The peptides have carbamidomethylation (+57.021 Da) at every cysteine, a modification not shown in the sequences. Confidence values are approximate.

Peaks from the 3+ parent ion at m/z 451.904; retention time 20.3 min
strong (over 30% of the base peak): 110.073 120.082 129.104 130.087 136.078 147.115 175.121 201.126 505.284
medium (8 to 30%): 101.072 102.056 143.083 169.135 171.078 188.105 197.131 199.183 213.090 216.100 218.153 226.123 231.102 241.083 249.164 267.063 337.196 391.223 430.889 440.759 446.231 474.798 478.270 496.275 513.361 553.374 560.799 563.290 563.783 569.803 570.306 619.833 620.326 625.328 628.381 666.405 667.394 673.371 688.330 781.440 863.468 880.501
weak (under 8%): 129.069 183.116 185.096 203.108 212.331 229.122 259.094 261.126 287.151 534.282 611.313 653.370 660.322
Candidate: NTEEVFRPYAK [99%]
Mods: none | Intensity explained: 56% | Cleavages seen: 8 of 10 | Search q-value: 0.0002 | Source protein: DNA-dependent protein kinase catalytic subunit (PRKDC, P78527) | Specificity: one end was not made by the enzyme | Order taken from the database: F6-R7, P8-Y9
Peak labels:
* 102.06 = imm. E
* 120.08 = imm. F
* 129.10 = y1-H2O+
* 130.09 = y1-NH3+
* 136.08 = imm. Y
* 147.12 = y1+
* 188.11 = a2+
* 201.13 = y2-NH3+
* 216.10 = b2+
* 218.15 = y2+
* 229.12 = EV internal
* 241.08 = EE-H2O internal
* 259.09 = EE internal
* 261.13 = PY internal
* 391.22 = y6++
* 440.76 = y7++
* 446.23 = p-NH3+++
* 478.27 = y4+
* 496.28 = y8-H2O++
* 505.28 = y8++
* 560.80 = y9-H2O++
* 569.80 = y9++
* 570.31 = y9++ isotope
* 611.31 = y10-H2O++
* 620.33 = y10++
* 781.44 = y6+
* 880.50 = y7+

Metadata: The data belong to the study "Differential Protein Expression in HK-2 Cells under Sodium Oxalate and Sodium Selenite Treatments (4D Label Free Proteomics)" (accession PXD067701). This one is from Homo sapiens. Experimental condition: strain: HK-2; material: cells. Cleavage enzyme: trypsin. Spectra from Q Exactive, fragmentation method HCD.